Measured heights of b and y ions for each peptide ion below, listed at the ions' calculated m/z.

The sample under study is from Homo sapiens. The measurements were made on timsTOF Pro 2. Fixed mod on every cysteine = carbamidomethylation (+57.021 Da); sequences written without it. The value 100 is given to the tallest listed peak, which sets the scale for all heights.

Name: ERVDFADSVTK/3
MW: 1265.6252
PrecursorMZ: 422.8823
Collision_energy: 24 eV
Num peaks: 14
248.160 19 y2
286.151 18 b2
347.229 17 y3
385.219 23 b3
434.261 42 y4
460.709 20 b8++
500.246 100 b4
549.288 40 y5
620.325 47 y6
647.315 57 b5
718.352 16 b6
767.393 16 y7
833.379 18 b7
920.411 11 b8

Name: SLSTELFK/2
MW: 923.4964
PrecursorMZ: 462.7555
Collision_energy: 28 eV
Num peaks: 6
294.181 52 y2
407.265 83 y3
536.308 66 y4
637.356 51 y5
724.388 100 y6
837.472 37 y7

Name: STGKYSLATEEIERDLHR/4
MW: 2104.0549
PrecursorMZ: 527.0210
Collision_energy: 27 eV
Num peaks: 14
425.262 70 y3
469.762 70 y7++
534.283 100 y8++
537.267 50 b5
540.289 57 y4
598.805 74 y9++
624.299 79 b6
649.328 84 y10++
684.847 64 y11++
737.383 73 b7
741.389 84 y12++
784.905 70 y13++
808.420 21 b8
866.437 58 y14++

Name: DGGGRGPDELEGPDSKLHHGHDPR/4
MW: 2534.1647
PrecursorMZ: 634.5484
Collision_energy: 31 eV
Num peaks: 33
272.172 100 y2
291.143 33 y5++
356.654 15 b8++
421.175 29 b9++
443.200 19 b5
477.717 17 b10++
500.221 10 b6
524.258 14 y4
581.279 18 y5
592.308 23 y10++
597.274 25 b7
649.821 15 y11++
698.347 28 y12++
712.301 34 b8
718.338 18 y6
720.305 18 b15++
726.858 32 y13++
791.379 23 y14++
841.344 38 b9
847.922 14 y15++
855.397 10 y7
909.424 12 b18++
912.443 12 y16++
954.428 23 b10
968.481 4 y8
969.956 10 y17++
977.954 14 b19++
1046.993 25 y19++
1074.994 19 b21++
1083.470 6 b11
1096.576 12 y9
1140.492 9 b12
1183.608 14 y10

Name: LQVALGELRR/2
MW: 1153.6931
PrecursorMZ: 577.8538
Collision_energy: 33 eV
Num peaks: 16
242.150 24 b2
331.220 13 y2
341.218 26 b3
412.255 14 b4
444.304 27 y3
525.340 31 b5
573.347 9 y4
582.361 18 b6
630.368 62 y5
711.404 5 b7
743.452 26 y6
814.489 55 y7
824.488 4 b8
913.558 100 y8
980.589 7 b9
1041.616 14 y9

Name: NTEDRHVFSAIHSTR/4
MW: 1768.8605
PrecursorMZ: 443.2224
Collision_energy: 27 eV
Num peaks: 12
276.167 90 y2
363.199 68 y3
386.209 100 y7++
500.258 80 y4
577.807 79 y10++
613.342 56 y5
616.269 63 b5
684.379 66 y6
713.371 65 y12++
753.327 51 b6
771.411 40 y7
828.416 45 y14++

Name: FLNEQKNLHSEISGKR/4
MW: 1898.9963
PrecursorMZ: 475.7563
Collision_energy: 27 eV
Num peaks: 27
261.160 26 b2
345.201 26 y6++
360.235 18 y3
375.203 28 b3
388.717 22 y7++
447.267 75 y4
457.246 30 y8++
513.788 15 y9++
560.352 100 y5
562.796 32 b9++
570.810 21 y10++
632.304 12 b5
634.857 62 y11++
670.833 19 b11++
689.394 15 y6
698.886 20 y12++
727.375 35 b12++
760.399 9 b6
763.408 25 y13++
776.426 52 y7
799.402 19 b14++
820.429 28 y14++
874.442 27 b7
913.485 25 y8
987.526 8 b8
1026.569 23 y9
1140.612 21 y10

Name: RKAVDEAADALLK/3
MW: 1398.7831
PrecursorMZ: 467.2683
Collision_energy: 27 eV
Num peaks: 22
260.197 29 y2
285.203 78 b2
350.193 70 b6++
356.240 31 b3
373.281 50 y3
421.230 39 b8++
444.318 79 y4
455.309 85 b4
478.743 69 b9++
514.262 42 b10++
559.345 58 y5
570.336 100 b5
630.382 59 y6
699.378 35 b6
701.419 51 y7
770.416 36 b7
830.462 15 y8
841.453 51 b8
945.489 33 y9
956.480 27 b9
1027.517 25 b10
1140.601 17 b11

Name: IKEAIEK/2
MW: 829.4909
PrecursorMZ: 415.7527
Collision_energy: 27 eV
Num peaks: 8
276.155 8 y2
371.229 38 b3
389.239 15 y3
442.266 24 b4
460.277 3 y4
589.319 100 y5
684.393 27 b6
717.414 83 y6